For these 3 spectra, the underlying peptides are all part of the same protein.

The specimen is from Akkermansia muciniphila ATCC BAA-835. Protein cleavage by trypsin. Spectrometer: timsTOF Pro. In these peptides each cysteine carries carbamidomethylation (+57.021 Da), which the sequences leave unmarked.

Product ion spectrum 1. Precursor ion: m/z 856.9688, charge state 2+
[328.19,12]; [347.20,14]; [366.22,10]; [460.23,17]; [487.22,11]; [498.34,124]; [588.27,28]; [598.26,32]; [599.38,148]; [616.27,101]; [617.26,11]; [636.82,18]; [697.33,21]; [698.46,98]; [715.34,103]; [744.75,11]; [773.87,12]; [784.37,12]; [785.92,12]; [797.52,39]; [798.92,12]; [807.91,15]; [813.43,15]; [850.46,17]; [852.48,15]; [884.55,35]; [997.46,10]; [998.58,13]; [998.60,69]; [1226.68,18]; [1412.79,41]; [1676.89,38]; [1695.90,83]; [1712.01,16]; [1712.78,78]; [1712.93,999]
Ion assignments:
  498.34 y4
  599.38 y5 +T
  698.46 y6 +V
  797.52 y7 +V
  884.55 y8 +S
  998.60 y9 +N
  1412.79 y12 +WEV
  487.22 b5
  616.27 b6 +E
  715.34 b7 +V
  798.92 y15-NH3++
  598.26 b6-H2O
  697.33 b7-H2O
  997.46 b10-H2O
  588.27 a6
  1712.93 p
Candidates: {"VGGSWEVNSVVTPLIR": 0.99}

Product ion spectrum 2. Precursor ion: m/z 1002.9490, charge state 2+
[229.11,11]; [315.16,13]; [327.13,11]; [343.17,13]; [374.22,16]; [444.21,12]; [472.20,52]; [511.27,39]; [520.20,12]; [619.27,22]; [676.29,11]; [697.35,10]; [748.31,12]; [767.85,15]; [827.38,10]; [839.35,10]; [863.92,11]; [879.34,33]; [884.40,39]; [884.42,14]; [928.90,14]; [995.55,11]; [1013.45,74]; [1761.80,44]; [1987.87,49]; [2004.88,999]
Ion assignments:
  374.22 y3 +QAR
  511.27 y4 +H
  827.38 y7 +MAN
  884.42 y8 +G
  1013.45 y9 +E
  1761.80 y15
  343.17 b3 +DQV
  472.20 b4 +E
  619.27 b5 +F
  748.31 b6 +E
  879.34 b7 +M
  315.16 a3
  2004.88 p
Candidates: {"DQVEFEMLEGMANHQAR": 0.99}

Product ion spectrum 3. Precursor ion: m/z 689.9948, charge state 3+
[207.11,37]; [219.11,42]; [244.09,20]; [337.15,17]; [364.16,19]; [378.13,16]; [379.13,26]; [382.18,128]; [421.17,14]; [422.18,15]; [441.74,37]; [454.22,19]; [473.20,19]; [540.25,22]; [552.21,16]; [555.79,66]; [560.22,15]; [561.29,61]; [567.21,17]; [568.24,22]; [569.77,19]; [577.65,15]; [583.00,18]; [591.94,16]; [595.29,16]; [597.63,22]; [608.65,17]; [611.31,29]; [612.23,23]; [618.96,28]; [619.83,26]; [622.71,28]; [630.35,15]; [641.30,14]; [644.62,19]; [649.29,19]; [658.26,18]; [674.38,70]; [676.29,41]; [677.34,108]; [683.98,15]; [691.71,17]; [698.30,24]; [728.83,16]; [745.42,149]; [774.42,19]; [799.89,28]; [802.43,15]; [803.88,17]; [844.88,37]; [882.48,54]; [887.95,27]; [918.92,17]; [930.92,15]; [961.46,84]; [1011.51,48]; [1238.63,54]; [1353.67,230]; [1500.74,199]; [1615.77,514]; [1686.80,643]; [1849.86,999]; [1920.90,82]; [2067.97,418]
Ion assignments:
  561.29 y5
  674.38 y6 +L
  745.42 y7 +A
  882.48 y8 +H
  441.74 y8++
  1011.51 y9 +E
  555.79 y10++ +V
  1238.63 y11 +Q
  619.83 y11++
  1353.67 y12 +D
  677.34 y12++
  1500.74 y13 +F
  1615.77 y14 +D
  1686.80 y15 +A
  1849.86 y16 +Y
  1920.90 y17 +A
  219.11 b2 +FA
  382.18 b3 +Y
  568.24 b5 +AD
  803.88 b14++
  611.31 y11-NH3++
  799.89 y14-NH3++
  364.16 b3-H2O
  540.25 a5
  683.98 p-H2O+++
  2067.97 p
  244.09 int. DQ
  378.13 int. DFD
Candidates: {"FAYADFDQVEHALVTADR": 0.99}

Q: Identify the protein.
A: L-glutamate gamma-semialdehyde dehydrogenase (Amuc_2066, B2UPA5).

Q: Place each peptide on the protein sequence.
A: DQVEFEMLEGMANHQAR (387-403), FAYADFDQVEHALVTADR (561-578), VGGSWEVNSVVTPLIR (827-842).

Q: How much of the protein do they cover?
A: Covered: 51 of 1193 residues = 4%.